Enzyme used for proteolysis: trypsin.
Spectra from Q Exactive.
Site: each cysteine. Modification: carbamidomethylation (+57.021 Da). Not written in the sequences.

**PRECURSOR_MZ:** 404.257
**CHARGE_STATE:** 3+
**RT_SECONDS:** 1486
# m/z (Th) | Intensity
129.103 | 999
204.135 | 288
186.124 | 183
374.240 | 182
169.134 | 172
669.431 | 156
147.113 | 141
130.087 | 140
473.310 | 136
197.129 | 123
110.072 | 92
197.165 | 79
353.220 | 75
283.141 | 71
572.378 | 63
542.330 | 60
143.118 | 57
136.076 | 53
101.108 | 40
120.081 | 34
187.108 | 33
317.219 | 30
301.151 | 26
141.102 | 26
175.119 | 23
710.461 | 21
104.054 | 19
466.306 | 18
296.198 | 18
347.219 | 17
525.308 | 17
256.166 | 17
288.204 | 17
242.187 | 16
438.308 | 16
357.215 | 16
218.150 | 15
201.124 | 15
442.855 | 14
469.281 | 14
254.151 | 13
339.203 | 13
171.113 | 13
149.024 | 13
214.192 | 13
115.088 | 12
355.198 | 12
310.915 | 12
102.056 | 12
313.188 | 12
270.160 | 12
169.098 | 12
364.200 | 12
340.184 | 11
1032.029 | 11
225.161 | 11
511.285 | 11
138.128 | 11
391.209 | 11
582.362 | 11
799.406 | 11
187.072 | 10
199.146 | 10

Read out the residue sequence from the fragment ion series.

The uncharged mass of the precursor at m/z 404.257 (3+) is 1209.749 Da.

From a start of water plus a proton (19.018), the y ions read from the C-terminal end:
y1 147.113: +128.095 = K
y2 204.135: +57.022 = G
y3 317.219: +113.084 = L/I
y4 374.240: +57.021 = G
y5 473.310: +99.070 = V
y6 572.378: +99.068 = V
y7 669.431: +97.053 = P
From the last y ion to the intact peptide (MH+): 541.33 = unidentified residues

b-ion ladder, read starting at the N-terminus, from a single proton (1.007):
b2 242.187: +241.180 = possibly K + L/I (order not shown)
b3 357.215: +115.028 = D
b5 542.330: +185.115 = possibly G + K (order not shown)

What the steps support is {241.180}D{185.115}PVVGLGK; they leave the rest open. Each L may be isoleucine.

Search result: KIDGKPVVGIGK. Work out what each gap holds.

241.180 Da is KI, whose residues add up to 241.179.
185.115 Da is GK, whose residues add up to 185.116.
Peptide mass: 1209.745 Da (calculated).

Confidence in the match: 0.99
Ion assignments: y1 = 147.113 | y2 = 204.135 | y3 = 317.219 | y4 = 374.240 | y5 = 473.310 | y6 = 572.378 | y7 = 669.431 | b2 = 242.187 | b3 = 357.215 | b5 = 542.330 | y1-18 = 129.103 | y1-17 = 130.087 | y2-18 = 186.124 | y2-17 = 187.108 | b2-17 = 225.161 | b3-18 = 339.203 | b3-17 = 340.184 | b5-17 = 525.308 | a1 = 101.108 | a2 = 214.192 | VVG internal = 256.166 | PVV internal = 296.198 | DGK internal = 301.151 | PVVG internal = 353.220 | PVVGI internal = 466.306